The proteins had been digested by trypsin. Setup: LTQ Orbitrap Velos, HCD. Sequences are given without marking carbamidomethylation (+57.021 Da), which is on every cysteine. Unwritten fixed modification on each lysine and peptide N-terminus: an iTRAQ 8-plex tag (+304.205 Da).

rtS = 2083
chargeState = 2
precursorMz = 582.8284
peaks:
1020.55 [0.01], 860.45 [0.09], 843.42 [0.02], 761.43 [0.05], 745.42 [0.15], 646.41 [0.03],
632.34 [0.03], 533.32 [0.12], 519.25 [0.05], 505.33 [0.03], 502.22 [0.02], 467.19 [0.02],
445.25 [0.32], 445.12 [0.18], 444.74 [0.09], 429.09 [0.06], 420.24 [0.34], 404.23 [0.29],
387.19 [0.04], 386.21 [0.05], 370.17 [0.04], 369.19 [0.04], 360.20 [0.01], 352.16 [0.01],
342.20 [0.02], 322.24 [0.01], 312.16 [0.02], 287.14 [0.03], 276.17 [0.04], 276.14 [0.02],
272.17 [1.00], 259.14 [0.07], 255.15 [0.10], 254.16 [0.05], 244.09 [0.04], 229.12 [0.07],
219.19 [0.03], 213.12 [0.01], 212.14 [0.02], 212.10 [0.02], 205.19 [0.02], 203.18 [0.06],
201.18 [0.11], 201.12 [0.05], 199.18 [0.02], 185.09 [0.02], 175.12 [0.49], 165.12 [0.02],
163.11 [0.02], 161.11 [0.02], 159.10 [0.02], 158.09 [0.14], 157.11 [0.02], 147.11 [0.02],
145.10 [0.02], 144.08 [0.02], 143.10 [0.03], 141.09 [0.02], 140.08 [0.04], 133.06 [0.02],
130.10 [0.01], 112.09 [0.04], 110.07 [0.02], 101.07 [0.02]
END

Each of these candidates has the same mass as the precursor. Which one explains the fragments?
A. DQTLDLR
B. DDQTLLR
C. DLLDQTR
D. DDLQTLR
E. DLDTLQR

C
Matching b and y ions: 3 for A, 3 for B, 10 for C, 3 for D and 5 for E.

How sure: 0.99
Annotated peaks:
175.12: y1
276.17: y2
404.23: y3
519.25: y4
632.34: y5
745.42: y6
420.24: b1
533.32: b2
646.41: b3
761.43: b4
157.11: y1-H2O
158.09: y1-NH3
259.14: y2-NH3
386.21: y3-H2O
387.19: y3-NH3
502.22: y4-NH3
505.33: a2
342.20: int(LLD)
101.07: imm. Q
112.09: imm. R-NH3